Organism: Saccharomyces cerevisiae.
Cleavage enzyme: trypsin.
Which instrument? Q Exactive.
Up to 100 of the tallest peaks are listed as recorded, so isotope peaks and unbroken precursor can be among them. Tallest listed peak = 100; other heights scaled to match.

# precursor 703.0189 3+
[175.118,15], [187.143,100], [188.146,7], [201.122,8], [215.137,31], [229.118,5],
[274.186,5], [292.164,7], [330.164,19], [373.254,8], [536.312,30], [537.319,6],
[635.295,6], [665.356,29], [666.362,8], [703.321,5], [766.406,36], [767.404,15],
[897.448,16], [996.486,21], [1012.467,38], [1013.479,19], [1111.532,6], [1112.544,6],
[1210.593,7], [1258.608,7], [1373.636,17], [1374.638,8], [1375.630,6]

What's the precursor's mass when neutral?
2106.035 Da [(m/z − 1.00728) × 3].

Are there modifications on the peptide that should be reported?
None.

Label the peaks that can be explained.
- a2, 187.14
- y8, 1012.47
- y6, 766.41
- b2, 215.14
- y4, 536.31
- y5, 665.36
- b3, 330.16
- y8 M+1, 1013.48
- y11, 1373.64
- y7, 897.45
- y1, 175.12
- y6 M+1, 767.40
- y5 M+1, 666.36
- y3, 373.25
- internal LD-CO, 201.12
- y11 M+1, 1374.64
- y10, 1258.61
- internal YK, 292.16
- a2 M+1, 188.15
- b10, 1210.59
- y9, 1111.53
- y9 M+1, 1112.54
- y11 M+2, 1375.63
- y4 M+1, 537.32
- internal LD, 229.12
- y2, 274.19

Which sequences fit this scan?
TLDLYKDFVDMTEYVVR
Confidence: 0.99
Other possibilities: none

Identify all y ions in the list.
y1, y2, y3, y4, y5, y6, y7, y8, y9, y10 and y11.